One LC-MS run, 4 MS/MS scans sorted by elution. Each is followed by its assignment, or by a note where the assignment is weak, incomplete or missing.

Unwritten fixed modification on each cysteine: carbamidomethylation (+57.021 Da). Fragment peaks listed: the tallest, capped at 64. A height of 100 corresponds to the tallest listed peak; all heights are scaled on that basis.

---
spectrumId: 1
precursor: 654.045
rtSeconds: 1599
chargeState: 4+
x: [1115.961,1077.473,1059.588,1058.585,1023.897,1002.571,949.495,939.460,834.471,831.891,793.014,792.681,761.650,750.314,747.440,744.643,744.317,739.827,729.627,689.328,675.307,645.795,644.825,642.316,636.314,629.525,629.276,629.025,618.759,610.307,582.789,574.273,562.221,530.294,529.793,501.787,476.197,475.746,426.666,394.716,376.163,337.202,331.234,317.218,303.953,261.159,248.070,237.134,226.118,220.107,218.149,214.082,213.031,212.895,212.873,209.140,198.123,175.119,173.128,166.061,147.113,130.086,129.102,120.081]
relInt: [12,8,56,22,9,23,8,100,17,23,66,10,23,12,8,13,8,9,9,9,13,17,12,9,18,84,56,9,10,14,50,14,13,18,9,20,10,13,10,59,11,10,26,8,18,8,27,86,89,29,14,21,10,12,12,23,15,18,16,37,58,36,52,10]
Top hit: no reliable match

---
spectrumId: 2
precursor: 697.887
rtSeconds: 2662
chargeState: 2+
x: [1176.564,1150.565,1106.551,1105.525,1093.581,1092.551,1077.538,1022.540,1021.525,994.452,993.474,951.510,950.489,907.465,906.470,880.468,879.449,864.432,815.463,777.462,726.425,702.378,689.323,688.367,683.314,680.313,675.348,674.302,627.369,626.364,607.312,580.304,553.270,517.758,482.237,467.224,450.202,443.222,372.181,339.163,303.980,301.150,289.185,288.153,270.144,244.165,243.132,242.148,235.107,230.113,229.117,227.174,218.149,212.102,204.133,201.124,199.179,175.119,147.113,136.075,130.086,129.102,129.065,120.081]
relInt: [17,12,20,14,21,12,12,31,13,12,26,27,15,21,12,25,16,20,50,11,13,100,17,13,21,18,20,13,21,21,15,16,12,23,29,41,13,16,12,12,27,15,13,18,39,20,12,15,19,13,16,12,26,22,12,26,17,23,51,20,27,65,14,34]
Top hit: GALQN(-nh3)IIPASTGAAK
Match confidence: tentative, 40%
Alternatives: GALQ(-nh3)NIIPASTGAAK (speculative, 30%)
Too few site-determining ions to place the modification firmly.
What each peak is for the leading candidate:
  702.378 y8
  129.102 y1-H2O
  147.113 y1
  815.463 y9
  467.224 b5
  130.086 y1-NH3
  201.124 y2-NH3
  218.149 y2
  212.102 int. TGA-H2O
  580.304 b6
  242.148 b3
  301.150 int. TGAA
  129.065 b2
  230.113 int. TGA
  450.202 b5-NH3
  289.185 y3
  339.163 int. LQN(-nh3)

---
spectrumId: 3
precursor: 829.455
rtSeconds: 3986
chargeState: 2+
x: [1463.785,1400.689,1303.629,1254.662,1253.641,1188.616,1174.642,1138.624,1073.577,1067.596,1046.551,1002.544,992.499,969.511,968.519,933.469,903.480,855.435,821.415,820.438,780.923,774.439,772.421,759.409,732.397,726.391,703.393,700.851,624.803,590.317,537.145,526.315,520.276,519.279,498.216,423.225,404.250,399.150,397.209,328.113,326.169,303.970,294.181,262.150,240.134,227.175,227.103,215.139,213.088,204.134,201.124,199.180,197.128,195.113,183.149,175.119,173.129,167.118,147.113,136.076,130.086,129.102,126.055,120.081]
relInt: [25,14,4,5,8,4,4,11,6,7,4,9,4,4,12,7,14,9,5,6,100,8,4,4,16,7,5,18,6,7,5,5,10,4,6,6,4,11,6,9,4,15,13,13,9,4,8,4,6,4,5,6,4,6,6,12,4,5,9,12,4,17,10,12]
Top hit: PPPLDAVIEAEHTLR
Match confidence: firm, 99%
PTMs: none | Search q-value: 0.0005 | Specificity: one end was not made by the enzyme
What each peak is:
  780.923 y14++
  1463.785 y13
  732.397 y13++
  175.119 y1
  968.519 y8
  1138.624 y10
  520.276 b5
  855.435 y7
  1253.641 y11
  726.391 y6
  397.209 int. PLDA
  195.113 b2
  820.438 p-H2O++
  423.225 int. PPLD
  167.118 a2
  526.315 y4
  215.139 int. TL
  326.169 int. PLD
  197.128 int. TL-H2O

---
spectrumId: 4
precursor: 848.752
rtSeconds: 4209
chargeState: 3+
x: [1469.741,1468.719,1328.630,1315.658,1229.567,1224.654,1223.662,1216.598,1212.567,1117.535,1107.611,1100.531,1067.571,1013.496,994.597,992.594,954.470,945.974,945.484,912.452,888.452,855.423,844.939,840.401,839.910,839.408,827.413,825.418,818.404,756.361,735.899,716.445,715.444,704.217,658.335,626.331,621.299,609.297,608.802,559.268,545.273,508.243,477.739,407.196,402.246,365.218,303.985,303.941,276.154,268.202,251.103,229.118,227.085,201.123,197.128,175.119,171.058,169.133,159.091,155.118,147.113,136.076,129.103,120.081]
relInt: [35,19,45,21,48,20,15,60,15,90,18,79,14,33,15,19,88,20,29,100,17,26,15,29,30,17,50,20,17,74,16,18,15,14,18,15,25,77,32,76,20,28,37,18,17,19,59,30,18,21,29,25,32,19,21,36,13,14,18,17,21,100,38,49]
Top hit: (+26)-IKWGDAGAEYVVESTGVFTTMEK
Match confidence: tentative, 55%
What each peak is:
  136.076 imm(Y)
  912.452 y8
  1117.535 b10
  954.470 b9
  1100.531 y10
  609.297 y5
  559.268 b10++
  756.361 y6
  1216.598 b11
  120.081 imm(F)
  1229.567 y11
  1328.630 y12
  129.103 y1-H2O
  477.739 b9++
  1013.496 y9
  608.802 b11++
  508.243 y4
  855.423 y7
  229.118 int. VE
  1315.658 b12
  147.113 y1
  268.202 b2
  825.418 b8
  201.123 int. VE-CO
  159.091 imm(W)
  658.335 b12++
  407.196 y3
  276.154 y2
  1212.567 y11-NH3
  626.331 b5

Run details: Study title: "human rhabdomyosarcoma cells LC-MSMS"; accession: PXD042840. The sample was obtained from Homo sapiens. Recorded for this sample: strain: RD cell line; EV-A71 strain H; material: cells; medium: DMEM with 2% FBS; treatment: EV-A71 infection + Pien Tze Huang; dose: 20 µg/mL Pien Tze Huang; MOI 0.01; time: 24 h. The protease used was trypsin. Mass spectrometer: Q Exactive HF. Fragmentation method: HCD.